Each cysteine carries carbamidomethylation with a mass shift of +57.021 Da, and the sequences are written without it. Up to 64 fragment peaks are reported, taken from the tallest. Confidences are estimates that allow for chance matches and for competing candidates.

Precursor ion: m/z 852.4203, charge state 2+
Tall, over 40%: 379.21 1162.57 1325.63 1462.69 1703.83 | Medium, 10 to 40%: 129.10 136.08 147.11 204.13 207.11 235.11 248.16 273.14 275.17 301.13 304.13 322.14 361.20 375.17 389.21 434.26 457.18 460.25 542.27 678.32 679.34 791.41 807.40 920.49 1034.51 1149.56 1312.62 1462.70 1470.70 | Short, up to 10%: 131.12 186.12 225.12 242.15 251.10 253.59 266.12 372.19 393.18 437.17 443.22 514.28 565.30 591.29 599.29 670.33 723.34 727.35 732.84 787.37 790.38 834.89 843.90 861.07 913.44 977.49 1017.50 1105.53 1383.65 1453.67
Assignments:
  1462.69 y(14)
  1162.57 y(12)
  379.21 b(3)
  1703.83 prec
  1325.63 y(13)
  1034.51 y(10)
  136.08 imm. Y
  301.13 int. HY
  678.32 y(7)
  273.14 int. HY-CO
  129.10 y(1)-H2O
  275.17 y(3)
  460.25 y(5)
  542.27 b(4)
  204.13 y(2)
  791.41 y(8)
  361.20 b(3)-H2O
  389.21 y(4)
  147.11 y(1)
  670.33 b(6)
  591.29 y(6)
  977.49 y(9)
  787.37 y(15)-NH3 2+
  514.28 a(4)
  372.19 y(4)-NH3
  723.34 y(14)-NH3 2+
  843.90 prec-NH3 2+
  242.15 b(2)
  225.12 b(2)-NH3
  599.29 b(5)
  913.44 b(8)
  727.35 b(7)
  186.12 y(2)-H2O
  443.22 y(5)-NH3
  266.12 int. QH
Sequences that fit:
1. LQHYGAGWLSMANAGK 99%
Elemental formula: C76H114N22O21S; Precursor mass error: +0.6 ppm; Protein: Peptidyl-prolyl cis-trans isomerase (NEMVEDRAFT_v1g191841, A7SNV5); Order taken from the database: L1-Q2

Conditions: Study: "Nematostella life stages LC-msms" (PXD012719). The sample was sourced from Nematostella vectensis. The enzyme used for digestion was trypsin. Spectra were acquired on Q Exactive. The software merged each recognised isotope cluster into one peak at charge 1.